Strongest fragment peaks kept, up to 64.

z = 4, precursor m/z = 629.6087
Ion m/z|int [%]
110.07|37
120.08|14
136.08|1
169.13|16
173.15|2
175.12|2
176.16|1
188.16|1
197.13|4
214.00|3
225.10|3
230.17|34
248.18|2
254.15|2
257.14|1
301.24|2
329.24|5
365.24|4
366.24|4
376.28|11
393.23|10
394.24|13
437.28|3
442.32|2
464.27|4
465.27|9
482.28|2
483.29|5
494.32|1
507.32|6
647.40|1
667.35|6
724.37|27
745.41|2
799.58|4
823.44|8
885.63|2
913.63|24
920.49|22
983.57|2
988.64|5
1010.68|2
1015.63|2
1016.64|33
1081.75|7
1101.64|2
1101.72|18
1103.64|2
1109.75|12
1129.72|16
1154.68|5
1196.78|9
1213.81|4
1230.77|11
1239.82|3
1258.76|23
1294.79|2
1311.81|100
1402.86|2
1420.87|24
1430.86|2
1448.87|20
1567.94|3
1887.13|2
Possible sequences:
1. (tmt)-VIK(tmt)NPVSDHFPVGC(cam)MK(tmt), 99%
Theoretical neutral mass: 2514.4059 Da
Precursor error: -0.1 ppm
Share of listed intensity explained: 66%
Protein's organism: Homo sapiens
What each peak is: {"1311.81": "b8", "110.07": "imm. H", "230.17": "tag ion", "724.37": "y4", "913.63": "b4", "1420.87": "a9", "920.49": "y6", "1448.87": "b9", "169.13": "internal-PV-28", "120.08": "imm. F", "1109.75": "b6", "376.28": "y1", "1196.78": "b7", "823.44": "y5", "1081.75": "a6", "507.32": "y2", "667.35": "y3", "329.24": "b1", "197.13": "internal-PV", "799.58": "b3", "301.24": "a1", "1010.68": "b5", "885.63": "a4", "1430.86": "b9-18", "254.15": "internal-PVG", "1294.79": "b8-17", "442.32": "b2", "647.40": "b8-18^2"}

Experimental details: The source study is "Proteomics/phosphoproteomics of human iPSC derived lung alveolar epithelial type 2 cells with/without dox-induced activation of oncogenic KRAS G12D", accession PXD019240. The analysed material came from Homo sapiens. The sample: strain: iPSC line with NKX2-1 GFP and SFTPC tdTomato reporters; material: iPSC-derived alveolar epithelial type 2 cells; genotype: doxycycline-inducible KRAS G12D in AAVS1; extract: whole proteome; tmt mix: doxycycline vs vehicle. The proteins were cleaved with trypsin. Mass spectrometer: Q Exactive HF-X. The software merged each recognised isotope cluster into one peak at charge 1.